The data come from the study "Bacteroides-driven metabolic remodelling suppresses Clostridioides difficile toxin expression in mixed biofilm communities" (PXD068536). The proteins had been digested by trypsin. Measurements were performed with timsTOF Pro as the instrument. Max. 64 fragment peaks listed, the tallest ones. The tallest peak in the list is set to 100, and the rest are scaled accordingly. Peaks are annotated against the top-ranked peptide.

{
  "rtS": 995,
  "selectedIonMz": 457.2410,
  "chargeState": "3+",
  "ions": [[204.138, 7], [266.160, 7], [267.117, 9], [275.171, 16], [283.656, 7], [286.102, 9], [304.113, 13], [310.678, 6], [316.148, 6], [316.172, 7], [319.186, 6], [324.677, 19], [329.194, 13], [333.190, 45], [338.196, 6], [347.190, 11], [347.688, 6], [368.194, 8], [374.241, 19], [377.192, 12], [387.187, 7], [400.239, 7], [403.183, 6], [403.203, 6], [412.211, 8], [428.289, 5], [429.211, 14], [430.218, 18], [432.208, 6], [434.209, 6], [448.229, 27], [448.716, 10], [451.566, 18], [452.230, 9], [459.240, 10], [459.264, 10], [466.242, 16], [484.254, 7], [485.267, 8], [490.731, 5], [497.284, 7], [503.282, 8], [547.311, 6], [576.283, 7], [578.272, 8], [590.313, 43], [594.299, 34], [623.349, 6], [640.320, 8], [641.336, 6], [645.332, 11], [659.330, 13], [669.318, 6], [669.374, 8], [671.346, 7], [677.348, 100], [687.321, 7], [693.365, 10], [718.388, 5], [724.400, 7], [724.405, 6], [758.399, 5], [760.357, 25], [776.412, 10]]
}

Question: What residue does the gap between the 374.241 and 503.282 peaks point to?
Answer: Gap of 129.041 observed, consistent with residue mass 129.043 for glutamate (E).

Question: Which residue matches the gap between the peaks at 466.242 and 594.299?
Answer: Here the gap is 128.057, a match for glutamine (Q) with its residue mass of 128.059.

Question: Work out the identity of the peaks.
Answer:
204.14 → y2+ +GK
275.17 → y3+ +A
374.24 → y4+ +V
503.28 → y5+ +E
590.31 → y6+ +S
677.35 → y7+ +S
776.41 → y8+ +V
266.16 → b2+ +HK
466.24 → b4+ +AE
594.30 → b5+ +Q
693.37 → b6+ +V
347.19 → b6++
485.27 → y5-H2O+
659.33 → y7-H2O+
758.40 → y8-H2O+
319.19 → b3-H2O+
448.23 → b4-H2O+
576.28 → b5-H2O+
451.57 → precursor-NH3+++
286.10 → SSE-H2O internal
304.11 → SSE internal
316.15 → SEV internal
387.19 → SEVA internal
403.18 → VSSE internal

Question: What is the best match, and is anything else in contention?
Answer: HKAEQVSSEVAGK (99%)

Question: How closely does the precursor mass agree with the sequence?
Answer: Referenced to the computed m/z of 457.2405, the error is +1.0 ppm.